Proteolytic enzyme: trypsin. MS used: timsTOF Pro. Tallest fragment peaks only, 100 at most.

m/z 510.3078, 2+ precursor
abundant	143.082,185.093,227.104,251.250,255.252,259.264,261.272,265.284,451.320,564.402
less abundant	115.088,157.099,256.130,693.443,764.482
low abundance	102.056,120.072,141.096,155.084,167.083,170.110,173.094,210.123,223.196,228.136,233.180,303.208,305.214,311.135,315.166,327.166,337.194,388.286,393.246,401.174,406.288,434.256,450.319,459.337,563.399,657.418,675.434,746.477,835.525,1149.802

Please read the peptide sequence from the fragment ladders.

Precursor neutral mass is 1018.601 Da (m/z 510.3078, charge state 2+).

y series (read from the C-terminus; start 19.018, water plus a proton):
y1 451.320: +432.302 = K(+304.21)
y2 564.402: +113.082 = L/I
y3 693.443: +129.041 = E
y4 764.482: +71.039 = A
y5 835.525: +71.043 = A
Delta (MH+ - last y): 184.08 = maybe P + S; order not shown

Stepping through the b ions from the N-terminus, beginning from a proton (1.007):
b2 185.093: +184.086 = maybe P + S; order not shown
b3 256.130: +71.037 = A
b4 327.166: +71.036 = A
Between the last b ion and the whole peptide (MH+ - H2O): 674.43 = an unassigned stretch

Putting the steps together: {184.086}AAELK(tmtpro). This is not a full sequence. Each L may be isoleucine.

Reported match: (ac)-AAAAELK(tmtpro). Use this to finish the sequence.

- (ac)-AA: calculated 184.085, observed 184.086
Peptide mass: 1018.598 Da (calculated).

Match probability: 99%
Peaks accounted for: 451.320 (y1) | 564.402 (y2) | 693.443 (y3) | 764.482 (y4) | 835.525 (y5) | 185.093 (b2) | 256.130 (b3) | 327.166 (b4) | 675.434 (y3-H2O) | 746.477 (y4-H2O) | 167.083 (b2-H2O) | 157.099 (a2) | 228.136 (a3) | 102.056 (immonium E) | 305.214 (cleaved tag)